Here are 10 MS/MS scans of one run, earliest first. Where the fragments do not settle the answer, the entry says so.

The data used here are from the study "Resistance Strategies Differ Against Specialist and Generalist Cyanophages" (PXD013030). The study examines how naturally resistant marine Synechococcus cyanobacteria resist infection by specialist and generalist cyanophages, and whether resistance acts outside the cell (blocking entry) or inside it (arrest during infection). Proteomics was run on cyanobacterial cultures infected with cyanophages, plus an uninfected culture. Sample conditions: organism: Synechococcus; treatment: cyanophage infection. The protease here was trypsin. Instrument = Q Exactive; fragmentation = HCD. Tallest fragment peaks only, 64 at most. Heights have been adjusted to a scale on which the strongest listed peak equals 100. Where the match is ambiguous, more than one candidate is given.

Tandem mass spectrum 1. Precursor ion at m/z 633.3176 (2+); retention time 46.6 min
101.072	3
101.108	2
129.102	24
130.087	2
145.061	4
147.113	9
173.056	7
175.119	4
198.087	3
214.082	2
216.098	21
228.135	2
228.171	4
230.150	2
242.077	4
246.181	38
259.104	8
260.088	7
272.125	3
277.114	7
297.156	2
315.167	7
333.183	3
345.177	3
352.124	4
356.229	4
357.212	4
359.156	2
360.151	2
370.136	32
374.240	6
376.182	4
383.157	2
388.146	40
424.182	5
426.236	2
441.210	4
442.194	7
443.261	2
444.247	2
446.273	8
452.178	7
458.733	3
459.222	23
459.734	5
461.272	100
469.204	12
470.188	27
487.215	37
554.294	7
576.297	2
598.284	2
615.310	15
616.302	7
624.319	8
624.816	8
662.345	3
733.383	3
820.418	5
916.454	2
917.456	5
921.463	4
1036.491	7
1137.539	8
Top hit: KTDTSATVEASR (0.90)
Interpreted peaks: 101.108 -> a1 | 175.119 -> y1 | 230.150 -> b2 | 345.177 -> b3 | 624.319 -> precursor-18^2+ | 624.816 -> precursor-18^2+ M+1 | 662.345 -> y6 | 733.383 -> y7 | 820.418 -> y8 | 921.463 -> y9 | 1036.491 -> y10 | 1137.539 -> y11

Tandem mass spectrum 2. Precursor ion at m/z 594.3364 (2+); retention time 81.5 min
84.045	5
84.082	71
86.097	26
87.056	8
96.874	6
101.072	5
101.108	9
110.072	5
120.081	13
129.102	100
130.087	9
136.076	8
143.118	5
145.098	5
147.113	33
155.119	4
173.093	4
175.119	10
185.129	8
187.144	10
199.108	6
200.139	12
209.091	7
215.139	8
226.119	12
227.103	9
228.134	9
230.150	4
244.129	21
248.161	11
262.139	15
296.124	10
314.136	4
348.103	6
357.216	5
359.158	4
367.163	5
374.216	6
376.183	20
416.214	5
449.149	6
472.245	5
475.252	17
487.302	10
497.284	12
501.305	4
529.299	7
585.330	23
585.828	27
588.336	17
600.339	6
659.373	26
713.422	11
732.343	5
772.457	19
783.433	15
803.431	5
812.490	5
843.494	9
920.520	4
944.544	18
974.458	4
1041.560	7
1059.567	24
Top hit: LGSTIGAIAQEK (0.65) / LGSTGIAIAQEK (0.25)
The peaks leave doubt about the order of one residue pair.
Interpreted peaks, taking the likeliest candidate: 84.045 -> E-18 immonium | 84.082 -> K-17 immonium | 86.097 -> L/I immonium | 101.072 -> Q immonium | 101.108 -> K immonium | 129.102 -> y1-18 | 130.087 -> y1-17 | 143.118 -> a2 | 147.113 -> y1 | 230.150 -> a3 | 475.252 -> y4 | 501.305 -> a6 | 529.299 -> b6 | 585.330 -> precursor-18^2+ | 585.828 -> precursor-17^2+ | 588.336 -> y5 | 600.339 -> b7 | 659.373 -> y6 | 713.422 -> b8 | 1041.560 -> b11

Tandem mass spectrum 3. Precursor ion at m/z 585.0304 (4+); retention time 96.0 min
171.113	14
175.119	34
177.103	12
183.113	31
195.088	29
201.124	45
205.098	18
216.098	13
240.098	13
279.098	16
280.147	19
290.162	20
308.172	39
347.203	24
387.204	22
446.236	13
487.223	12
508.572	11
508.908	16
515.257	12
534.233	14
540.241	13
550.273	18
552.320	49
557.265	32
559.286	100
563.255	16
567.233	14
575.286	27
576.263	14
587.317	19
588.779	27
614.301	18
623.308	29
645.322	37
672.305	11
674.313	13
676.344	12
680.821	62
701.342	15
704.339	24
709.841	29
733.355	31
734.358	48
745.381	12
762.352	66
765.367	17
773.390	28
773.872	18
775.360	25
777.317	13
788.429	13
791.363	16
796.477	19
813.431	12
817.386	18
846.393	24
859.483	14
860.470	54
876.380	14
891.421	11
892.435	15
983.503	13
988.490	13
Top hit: KDGQQFSQELSDKATDPDTAR (0.99)
Interpreted peaks: 175.119 -> y1 | 280.147 -> y5^2+ | 347.203 -> y3 | 540.241 -> b5-17 | 557.265 -> b5 | 559.286 -> y5 | 588.779 -> y11^2+ | 645.322 -> y12^2+ | 674.313 -> y6 | 676.344 -> a6 | 704.339 -> b6 | 709.841 -> y13^2+ | 765.367 -> y14-17^2+ | 773.872 -> y14^2+ | 775.360 -> y7 | 791.363 -> b7 | 817.386 -> y15^2+ | 846.393 -> y8

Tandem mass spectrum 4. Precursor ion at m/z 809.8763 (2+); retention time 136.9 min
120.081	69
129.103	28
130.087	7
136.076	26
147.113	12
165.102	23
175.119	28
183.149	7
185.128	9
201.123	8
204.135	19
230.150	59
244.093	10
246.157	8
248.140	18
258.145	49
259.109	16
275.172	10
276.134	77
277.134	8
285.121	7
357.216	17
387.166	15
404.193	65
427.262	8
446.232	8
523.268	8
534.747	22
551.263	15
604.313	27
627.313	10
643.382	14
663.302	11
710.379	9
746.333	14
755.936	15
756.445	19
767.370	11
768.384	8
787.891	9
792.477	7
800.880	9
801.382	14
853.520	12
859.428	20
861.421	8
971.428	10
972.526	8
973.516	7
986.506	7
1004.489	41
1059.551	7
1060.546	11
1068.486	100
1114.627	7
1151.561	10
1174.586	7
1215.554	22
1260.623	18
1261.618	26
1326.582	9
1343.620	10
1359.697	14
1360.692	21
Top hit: FQQFPGM[+15.9949]YPTMAGK (0.99)
Interpreted peaks: 120.081 -> F immonium | 129.103 -> y1-18 | 130.087 -> y1-17 | 136.076 -> Y immonium | 147.113 -> y1 | 204.135 -> y2 | 248.140 -> a2 | 258.145 -> y3-17 | 259.109 -> b2-17 | 275.172 -> y3 | 276.134 -> b2 | 387.166 -> b3-17 | 404.193 -> b3 | 523.268 -> a4 | 534.747 -> y10^2+ | 551.263 -> b4 | 604.313 -> y6 | 663.302 -> y12-18^2+ | 767.370 -> y7 | 971.428 -> y9 | 1004.489 -> y10-64 | 1068.486 -> y10 | 1151.561 -> y11-64 | 1215.554 -> y11 | 1343.620 -> y12

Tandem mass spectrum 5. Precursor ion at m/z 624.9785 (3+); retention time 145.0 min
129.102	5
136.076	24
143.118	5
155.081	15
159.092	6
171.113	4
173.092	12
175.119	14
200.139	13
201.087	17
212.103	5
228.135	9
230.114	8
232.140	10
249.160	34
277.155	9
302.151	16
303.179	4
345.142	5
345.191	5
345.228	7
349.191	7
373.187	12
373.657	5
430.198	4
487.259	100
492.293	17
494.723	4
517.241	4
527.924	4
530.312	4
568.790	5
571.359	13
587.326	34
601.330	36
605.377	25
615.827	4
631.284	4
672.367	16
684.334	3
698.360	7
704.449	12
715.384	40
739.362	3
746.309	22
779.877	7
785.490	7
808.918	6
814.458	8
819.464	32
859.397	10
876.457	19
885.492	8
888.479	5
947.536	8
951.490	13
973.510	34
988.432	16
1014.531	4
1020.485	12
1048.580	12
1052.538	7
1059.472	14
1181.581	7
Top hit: IYGTAWETPEQLAEHK (0.90)
Interpreted peaks: 129.102 -> y1-18 | 136.076 -> Y immonium | 159.092 -> W immonium | 249.160 -> a2 | 277.155 -> b2 | 684.334 -> y11^2+ | 951.490 -> y8 | 1052.538 -> y9 | 1181.581 -> y10

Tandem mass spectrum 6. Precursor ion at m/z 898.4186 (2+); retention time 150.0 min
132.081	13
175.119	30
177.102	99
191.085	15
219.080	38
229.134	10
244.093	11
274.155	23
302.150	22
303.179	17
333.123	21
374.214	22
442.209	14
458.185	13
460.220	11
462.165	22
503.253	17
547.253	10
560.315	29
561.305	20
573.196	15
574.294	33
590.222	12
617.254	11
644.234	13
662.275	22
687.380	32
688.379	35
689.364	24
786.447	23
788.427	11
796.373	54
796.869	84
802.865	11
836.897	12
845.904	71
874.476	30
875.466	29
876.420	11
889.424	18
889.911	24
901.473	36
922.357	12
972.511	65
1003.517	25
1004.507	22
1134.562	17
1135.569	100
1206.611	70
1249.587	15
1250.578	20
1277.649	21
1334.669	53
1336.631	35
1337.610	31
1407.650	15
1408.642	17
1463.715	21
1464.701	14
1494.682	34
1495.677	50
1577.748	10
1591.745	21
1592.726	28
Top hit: M[+15.9949]ANEGAAYADVLAEAQR (0.99)
Interpreted peaks: 175.119 -> y1 | 191.085 -> a2 | 219.080 -> b2 | 244.093 -> internal-NE | 303.179 -> y2 | 333.123 -> b3 | 374.214 -> y3 | 462.165 -> b4 | 503.253 -> y4 | 573.196 -> b6-17 | 574.294 -> y5 | 590.222 -> b6 | 644.234 -> b7-17 | 687.380 -> y6 | 786.447 -> y7 | 889.911 -> precursor-17^2+ | 901.473 -> y8 | 972.511 -> y9 | 1135.569 -> y10 | 1206.611 -> y11 | 1277.649 -> y12 | 1334.669 -> y13 | 1463.715 -> y14 | 1577.748 -> y15

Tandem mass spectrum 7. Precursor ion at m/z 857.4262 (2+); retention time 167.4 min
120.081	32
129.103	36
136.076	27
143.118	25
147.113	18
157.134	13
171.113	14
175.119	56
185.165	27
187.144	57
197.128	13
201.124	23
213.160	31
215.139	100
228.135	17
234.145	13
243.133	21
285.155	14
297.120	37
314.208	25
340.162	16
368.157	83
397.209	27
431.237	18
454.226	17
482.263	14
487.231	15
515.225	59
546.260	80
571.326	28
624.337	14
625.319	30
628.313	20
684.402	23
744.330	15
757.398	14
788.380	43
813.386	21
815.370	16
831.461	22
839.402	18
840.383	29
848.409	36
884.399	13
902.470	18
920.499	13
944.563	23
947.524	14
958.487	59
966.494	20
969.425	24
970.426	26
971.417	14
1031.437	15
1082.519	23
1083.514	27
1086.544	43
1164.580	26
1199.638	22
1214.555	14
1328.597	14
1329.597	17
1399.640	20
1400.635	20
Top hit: [-17.0265]-QNAAFLQGIYGHAGQR (0.99)
Interpreted peaks: 120.081 -> F immonium | 136.076 -> Y immonium | 175.119 -> y1 | 297.120 -> b3 | 340.162 -> a4 | 368.157 -> b4 | 431.237 -> y4 | 487.231 -> a5 | 515.225 -> b5 | 625.319 -> y6 | 628.313 -> b6 | 788.380 -> y7 | 813.386 -> b8 | 958.487 -> y9 | 1086.544 -> y10 | 1199.638 -> y11

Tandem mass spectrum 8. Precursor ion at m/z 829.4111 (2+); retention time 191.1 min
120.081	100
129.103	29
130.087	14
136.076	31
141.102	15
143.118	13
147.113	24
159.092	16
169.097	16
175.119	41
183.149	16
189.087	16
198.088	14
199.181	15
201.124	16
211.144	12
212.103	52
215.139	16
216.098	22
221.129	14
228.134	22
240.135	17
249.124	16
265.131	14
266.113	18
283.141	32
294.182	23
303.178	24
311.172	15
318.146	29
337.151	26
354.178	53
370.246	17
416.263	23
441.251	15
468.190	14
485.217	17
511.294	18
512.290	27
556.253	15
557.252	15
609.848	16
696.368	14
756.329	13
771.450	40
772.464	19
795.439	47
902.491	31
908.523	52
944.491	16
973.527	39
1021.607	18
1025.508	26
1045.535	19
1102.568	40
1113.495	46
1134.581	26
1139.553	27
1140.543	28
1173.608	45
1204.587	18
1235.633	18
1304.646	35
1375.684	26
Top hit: NPAAMAEAMGQAVIAGR (0.99)
Interpreted peaks: 175.119 -> y1 | 212.103 -> b2 | 240.135 -> internal-PAA | 265.131 -> b3-18 | 266.113 -> b3-17 | 283.141 -> b3 | 303.178 -> y3 | 337.151 -> b4-17 | 354.178 -> b4 | 416.263 -> y4 | 468.190 -> b5-17 | 485.217 -> b5 | 556.253 -> b6 | 756.329 -> b8 | 771.450 -> y8 | 902.491 -> y9 | 973.527 -> y10 | 1102.568 -> y11 | 1173.608 -> y12 | 1304.646 -> y13 | 1375.684 -> y14

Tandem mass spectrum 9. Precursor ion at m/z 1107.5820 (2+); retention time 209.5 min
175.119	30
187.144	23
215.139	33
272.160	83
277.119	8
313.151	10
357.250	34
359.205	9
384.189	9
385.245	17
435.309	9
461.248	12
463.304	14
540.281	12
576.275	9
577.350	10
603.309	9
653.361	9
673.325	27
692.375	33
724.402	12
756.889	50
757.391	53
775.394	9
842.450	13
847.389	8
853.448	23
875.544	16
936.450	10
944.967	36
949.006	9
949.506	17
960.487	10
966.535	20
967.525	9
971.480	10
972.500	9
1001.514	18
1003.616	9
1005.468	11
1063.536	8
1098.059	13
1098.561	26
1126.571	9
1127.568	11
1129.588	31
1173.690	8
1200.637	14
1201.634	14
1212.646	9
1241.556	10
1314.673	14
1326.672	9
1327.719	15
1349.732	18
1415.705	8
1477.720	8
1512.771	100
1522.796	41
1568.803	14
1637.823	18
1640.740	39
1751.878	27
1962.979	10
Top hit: VLLHNDPVNTMEYVVTTLR (0.90)
Interpreted peaks: 175.119 -> y1 | 435.309 -> a4 | 463.304 -> b4 | 577.350 -> b5 | 692.375 -> b6 | 936.450 -> y16-17^2+ | 944.967 -> y16^2+ | 1001.514 -> y17^2+ | 1326.672 -> y11 | 1522.796 -> y13 | 1637.823 -> y14 | 1751.878 -> y15

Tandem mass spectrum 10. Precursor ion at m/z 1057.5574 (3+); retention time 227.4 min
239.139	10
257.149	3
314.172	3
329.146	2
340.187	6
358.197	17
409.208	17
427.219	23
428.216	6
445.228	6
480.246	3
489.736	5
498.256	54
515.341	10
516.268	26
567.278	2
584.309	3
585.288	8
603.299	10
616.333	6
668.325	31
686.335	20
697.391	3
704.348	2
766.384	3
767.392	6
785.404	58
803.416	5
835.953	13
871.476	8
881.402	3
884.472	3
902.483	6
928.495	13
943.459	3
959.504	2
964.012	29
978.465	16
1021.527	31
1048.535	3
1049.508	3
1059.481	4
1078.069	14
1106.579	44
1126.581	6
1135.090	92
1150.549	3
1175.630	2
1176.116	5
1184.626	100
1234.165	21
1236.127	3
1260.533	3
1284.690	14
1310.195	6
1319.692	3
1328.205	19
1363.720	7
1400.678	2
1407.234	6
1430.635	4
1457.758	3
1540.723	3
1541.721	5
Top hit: [+42.0106]-TLTSASTVVGGLDANAPQTISGAAALMDALRR (0.99)
Interpreted peaks: 239.139 -> b2-18 | 257.149 -> b2 | 340.187 -> b3-18 | 358.197 -> b3 | 427.219 -> b4-18 | 445.228 -> b4 | 498.256 -> b5-18 | 515.341 -> y4 | 516.268 -> b5 | 584.309 -> internal-PQTISG | 585.288 -> b6-18 | 603.299 -> b6 | 616.333 -> y12^2+ | 686.335 -> b7-18 | 704.348 -> b7 | 785.404 -> b8-18 | 803.416 -> b8 | 835.953 -> y16^2+ | 871.476 -> y17^2+ | 884.472 -> b9-18 | 902.483 -> b9 | 928.495 -> y18^2+ | 959.504 -> b10 | 964.012 -> y19^2+ | 1021.527 -> y20^2+ | 1078.069 -> y21^2+ | 1106.579 -> y22^2+ | 1126.581 -> y23-17^2+ | 1135.090 -> y23^2+ | 1175.630 -> y24-18^2+ | 1176.116 -> y24-17^2+ | 1184.626 -> y24^2+ | 1234.165 -> y25^2+ | 1284.690 -> y26^2+ | 1319.692 -> y27-17^2+ | 1328.205 -> y27^2+ | 1363.720 -> y28^2+ | 1407.234 -> y29^2+ | 1457.758 -> y30^2+